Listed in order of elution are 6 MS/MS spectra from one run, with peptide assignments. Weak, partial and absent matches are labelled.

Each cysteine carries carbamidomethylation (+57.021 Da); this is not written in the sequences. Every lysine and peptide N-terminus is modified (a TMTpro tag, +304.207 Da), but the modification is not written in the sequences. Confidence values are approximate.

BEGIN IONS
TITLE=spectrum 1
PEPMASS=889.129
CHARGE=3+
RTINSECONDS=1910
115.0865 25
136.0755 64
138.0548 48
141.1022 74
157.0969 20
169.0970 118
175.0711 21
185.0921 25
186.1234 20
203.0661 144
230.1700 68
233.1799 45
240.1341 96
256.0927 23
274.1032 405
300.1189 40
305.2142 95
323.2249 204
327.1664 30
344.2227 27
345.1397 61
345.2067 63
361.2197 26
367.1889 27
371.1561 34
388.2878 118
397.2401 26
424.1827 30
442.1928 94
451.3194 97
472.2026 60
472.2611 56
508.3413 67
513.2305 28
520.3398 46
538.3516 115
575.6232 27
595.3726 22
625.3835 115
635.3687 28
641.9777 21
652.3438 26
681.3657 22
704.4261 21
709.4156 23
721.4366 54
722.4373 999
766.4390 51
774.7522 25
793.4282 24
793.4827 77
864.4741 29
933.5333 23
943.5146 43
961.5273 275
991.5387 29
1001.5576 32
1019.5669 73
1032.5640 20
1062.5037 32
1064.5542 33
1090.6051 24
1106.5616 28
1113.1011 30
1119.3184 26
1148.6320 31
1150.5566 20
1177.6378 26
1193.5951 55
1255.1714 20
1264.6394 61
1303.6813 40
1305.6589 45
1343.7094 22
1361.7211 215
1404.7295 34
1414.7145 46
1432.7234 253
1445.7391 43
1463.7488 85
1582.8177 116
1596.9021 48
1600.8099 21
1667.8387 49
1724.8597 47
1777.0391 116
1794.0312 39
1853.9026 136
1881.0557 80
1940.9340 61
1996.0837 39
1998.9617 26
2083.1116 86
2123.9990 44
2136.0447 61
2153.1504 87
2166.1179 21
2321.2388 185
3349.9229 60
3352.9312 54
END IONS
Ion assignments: {"imm. Y": 136.0755, "cleaved tag": 305.2142, "b17^2": 1064.5542, "b10-NH3": 1305.6589, "y11": 1343.7094, "b11-NH3": 1404.7295}
Leading candidate: EDRTGTGTLSVFGM[+15.9949]QARYSLR
Estimated confidence: 25%

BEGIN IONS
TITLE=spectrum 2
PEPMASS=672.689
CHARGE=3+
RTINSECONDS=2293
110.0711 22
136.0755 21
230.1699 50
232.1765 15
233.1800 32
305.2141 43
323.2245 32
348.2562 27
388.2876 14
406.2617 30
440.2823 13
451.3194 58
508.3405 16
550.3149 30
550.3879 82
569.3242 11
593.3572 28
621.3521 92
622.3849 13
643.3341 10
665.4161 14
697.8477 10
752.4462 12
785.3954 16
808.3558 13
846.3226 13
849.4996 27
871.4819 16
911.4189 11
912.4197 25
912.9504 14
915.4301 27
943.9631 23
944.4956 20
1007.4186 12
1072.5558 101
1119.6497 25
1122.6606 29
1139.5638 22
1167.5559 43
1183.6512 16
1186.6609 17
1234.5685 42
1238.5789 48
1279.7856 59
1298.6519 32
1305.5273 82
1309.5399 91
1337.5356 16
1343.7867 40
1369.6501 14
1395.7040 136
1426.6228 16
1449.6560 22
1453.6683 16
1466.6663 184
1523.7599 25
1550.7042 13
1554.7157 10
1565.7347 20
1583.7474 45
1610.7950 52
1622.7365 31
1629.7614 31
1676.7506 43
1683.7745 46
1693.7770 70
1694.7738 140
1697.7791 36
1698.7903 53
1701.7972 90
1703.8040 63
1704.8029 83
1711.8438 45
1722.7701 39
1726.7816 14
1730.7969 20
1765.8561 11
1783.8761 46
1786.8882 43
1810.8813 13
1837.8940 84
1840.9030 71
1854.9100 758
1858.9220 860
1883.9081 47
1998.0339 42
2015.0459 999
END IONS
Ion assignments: none made
Leading candidate: unidentified

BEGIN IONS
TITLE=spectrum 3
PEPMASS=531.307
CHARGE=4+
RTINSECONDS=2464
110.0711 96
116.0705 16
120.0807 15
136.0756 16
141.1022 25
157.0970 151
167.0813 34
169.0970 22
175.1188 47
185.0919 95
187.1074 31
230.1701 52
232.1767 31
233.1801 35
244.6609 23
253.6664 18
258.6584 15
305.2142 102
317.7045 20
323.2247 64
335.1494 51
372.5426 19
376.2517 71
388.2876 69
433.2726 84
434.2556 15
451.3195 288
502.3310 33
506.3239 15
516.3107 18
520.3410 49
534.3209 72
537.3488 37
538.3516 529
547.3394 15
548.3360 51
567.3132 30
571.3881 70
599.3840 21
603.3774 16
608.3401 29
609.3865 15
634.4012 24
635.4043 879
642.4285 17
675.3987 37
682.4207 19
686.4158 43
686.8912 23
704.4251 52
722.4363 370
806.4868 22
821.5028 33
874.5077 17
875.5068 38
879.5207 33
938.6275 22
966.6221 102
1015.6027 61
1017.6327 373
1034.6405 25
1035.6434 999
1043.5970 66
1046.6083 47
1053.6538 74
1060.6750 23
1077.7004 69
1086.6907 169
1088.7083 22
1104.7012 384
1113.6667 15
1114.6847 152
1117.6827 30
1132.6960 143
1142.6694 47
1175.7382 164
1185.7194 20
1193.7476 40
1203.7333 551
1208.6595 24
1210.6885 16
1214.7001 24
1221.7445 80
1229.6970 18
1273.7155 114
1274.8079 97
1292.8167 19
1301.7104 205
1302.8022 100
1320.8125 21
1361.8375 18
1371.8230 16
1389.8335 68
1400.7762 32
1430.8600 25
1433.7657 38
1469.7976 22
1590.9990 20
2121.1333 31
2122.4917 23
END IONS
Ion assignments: {"int(PA-CO)": 141.1022, "int(SP-CO)": 157.0970, "int(SP-H2O)": 167.0813, "int(PA)": 169.0970, "int(SP)": 185.0919, "int(VS)": 187.1074, "cleaved tag": 305.2142, "b1": 376.2517, "b2": 433.2726, "y1": 451.3195, "a3": 506.3239, "b3-H2O": 516.3107, "y2-H2O": 520.3410, "b3": 534.3209, "y2": 538.3516, "b5^2": 567.3132, "y3": 635.4043, "y4-H2O": 704.4251, "y4": 722.4363, "y5": 821.5028, "y6-NH3": 875.5068, "a4": 938.6275, "b4": 966.6221, "b5-H3PO4": 1035.6434, "b6-H3PO4": 1132.6960, "b7-H3PO4": 1203.7333, "a7": 1273.7155, "b7": 1301.7104, "b8-H3PO4": 1302.8022, "b9-H3PO4": 1389.8335, "b8": 1400.7762, "b9-H2O": 1469.7976}
Leading candidate: AGTKS[+79.9663]PAVSPSK
Estimated confidence: 98%
Formula: C72[13C]21H160N17[15N]6O29P; Bonds covered: 10 of 11

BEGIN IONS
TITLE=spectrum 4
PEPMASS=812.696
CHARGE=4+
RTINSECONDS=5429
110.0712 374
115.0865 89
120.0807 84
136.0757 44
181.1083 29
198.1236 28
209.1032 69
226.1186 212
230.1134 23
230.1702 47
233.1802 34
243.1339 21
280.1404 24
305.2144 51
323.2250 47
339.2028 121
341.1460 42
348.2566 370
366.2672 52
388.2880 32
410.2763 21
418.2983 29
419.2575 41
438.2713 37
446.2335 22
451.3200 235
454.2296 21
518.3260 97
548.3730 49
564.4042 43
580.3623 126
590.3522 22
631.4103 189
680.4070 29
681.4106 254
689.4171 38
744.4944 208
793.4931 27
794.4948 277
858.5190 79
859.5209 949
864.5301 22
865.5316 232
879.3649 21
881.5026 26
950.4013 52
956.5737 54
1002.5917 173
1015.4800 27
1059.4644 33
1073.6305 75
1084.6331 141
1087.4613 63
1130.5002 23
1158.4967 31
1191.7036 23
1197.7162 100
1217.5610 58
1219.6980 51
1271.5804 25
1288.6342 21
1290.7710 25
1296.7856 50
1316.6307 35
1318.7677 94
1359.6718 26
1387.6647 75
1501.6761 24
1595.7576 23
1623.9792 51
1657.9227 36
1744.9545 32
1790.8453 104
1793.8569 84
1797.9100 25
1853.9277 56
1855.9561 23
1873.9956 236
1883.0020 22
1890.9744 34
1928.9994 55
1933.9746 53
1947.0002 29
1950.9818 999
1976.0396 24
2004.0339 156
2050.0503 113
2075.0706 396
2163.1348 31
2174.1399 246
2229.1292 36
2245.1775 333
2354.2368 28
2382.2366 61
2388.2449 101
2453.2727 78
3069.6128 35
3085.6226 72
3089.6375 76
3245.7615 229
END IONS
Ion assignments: none made
Leading candidate: unidentified

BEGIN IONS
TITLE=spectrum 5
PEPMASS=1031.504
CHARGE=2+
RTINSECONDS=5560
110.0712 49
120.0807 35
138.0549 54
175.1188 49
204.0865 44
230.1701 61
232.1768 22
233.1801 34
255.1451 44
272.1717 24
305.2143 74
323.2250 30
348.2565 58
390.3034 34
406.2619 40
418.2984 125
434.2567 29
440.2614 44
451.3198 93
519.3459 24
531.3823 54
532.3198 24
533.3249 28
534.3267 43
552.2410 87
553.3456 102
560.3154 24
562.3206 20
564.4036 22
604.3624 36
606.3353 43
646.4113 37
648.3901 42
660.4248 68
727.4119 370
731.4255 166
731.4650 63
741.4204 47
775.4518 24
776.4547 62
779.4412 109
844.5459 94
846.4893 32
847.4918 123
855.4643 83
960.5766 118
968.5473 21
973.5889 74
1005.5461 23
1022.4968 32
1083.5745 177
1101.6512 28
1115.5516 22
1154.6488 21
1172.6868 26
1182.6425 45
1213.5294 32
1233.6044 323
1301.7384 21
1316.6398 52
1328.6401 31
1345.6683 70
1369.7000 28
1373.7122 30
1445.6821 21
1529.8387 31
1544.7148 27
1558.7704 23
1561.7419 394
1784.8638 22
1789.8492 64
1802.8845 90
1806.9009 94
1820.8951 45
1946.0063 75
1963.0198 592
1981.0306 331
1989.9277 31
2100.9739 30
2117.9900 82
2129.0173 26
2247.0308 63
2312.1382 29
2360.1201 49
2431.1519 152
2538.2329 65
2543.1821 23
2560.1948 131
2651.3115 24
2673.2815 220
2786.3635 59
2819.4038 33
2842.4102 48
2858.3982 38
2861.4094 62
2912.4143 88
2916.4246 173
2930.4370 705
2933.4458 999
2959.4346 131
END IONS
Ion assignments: {"imm. F": 120.0807, "y1": 175.1188, "cleaved tag": 305.2143, "b1": 406.2619, "b2": 519.3459, "y5": 606.3353, "b3": 648.3901, "b4-H3PO4": 731.4255, "precursor-H2O^2": 1022.4968, "y11": 1233.6044, "y12-H3PO4": 1316.6398, "y13-H3PO4": 1445.6821, "y14-H3PO4": 1558.7704}
Leading candidate: TLET[+79.9663]PAAQMEGFLNR
Estimated confidence: 80%

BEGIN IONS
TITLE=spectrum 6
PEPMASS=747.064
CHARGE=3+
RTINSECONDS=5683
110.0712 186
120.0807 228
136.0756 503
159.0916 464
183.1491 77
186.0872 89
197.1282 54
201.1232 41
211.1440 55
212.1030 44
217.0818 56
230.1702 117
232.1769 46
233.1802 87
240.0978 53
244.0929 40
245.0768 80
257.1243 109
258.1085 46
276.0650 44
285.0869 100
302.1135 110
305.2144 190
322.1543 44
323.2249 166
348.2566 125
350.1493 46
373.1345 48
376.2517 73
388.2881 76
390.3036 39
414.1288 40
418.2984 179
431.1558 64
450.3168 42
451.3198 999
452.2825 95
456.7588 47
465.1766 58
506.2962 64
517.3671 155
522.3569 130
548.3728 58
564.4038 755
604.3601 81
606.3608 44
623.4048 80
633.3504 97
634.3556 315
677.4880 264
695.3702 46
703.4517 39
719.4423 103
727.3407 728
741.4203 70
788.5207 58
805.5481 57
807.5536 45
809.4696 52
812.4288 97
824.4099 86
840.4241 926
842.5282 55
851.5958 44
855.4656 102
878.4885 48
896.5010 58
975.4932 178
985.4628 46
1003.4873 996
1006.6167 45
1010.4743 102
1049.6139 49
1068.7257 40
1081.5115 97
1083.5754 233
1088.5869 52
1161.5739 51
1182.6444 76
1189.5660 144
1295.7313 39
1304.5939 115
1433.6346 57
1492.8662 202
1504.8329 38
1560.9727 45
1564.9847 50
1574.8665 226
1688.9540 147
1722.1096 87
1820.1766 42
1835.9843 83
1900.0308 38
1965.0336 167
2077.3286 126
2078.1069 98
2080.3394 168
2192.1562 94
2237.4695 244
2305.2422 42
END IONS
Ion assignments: {"imm. F": 120.0807, "imm. Y": 136.0756, "imm. W": 159.0916, "int(DE-CO)": 217.0818, "int(EQ-H2O)": 240.0978, "int(DE)": 245.0768, "int(EQ)": 258.1085, "int(CD)": 276.0650, "int(WD)": 302.1135, "cleaved tag": 305.2144, "int(YW-CO)": 322.1543, "int(YW)": 350.1493, "int(DEQ)": 373.1345, "int(WDE)": 431.1558, "y1": 451.3198, "b1": 452.2825, "int(YWD)": 465.1766, "y2": 564.4038, "y3": 677.4880, "b3": 727.3407, "y4-NH3": 788.5207, "y4": 805.5481, "a4": 812.4288, "b4": 840.4241, "a5": 975.4932, "b5": 1003.4873, "y6": 1049.6139, "a6": 1161.5739, "b6": 1189.5660, "b7": 1304.5939, "b8": 1433.6346}
Leading candidate: FCDLYWDEQLLK selected as M+1
Estimated confidence: 99%
Formula: C92[13C]14H158N18[15N]4O28S; Bonds covered: 10 of 11

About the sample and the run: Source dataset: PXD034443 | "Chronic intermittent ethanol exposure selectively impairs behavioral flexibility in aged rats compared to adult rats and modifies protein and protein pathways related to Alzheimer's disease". The sample was sourced from Rattus norvegicus. The sample: material: hippocampus; time: aged (70 weeks old at start); tmt mix: ethanol gavage and water gavage rats; fraction: 17. Protease: trypsin. For these measurements the instrument was Q Exactive HF.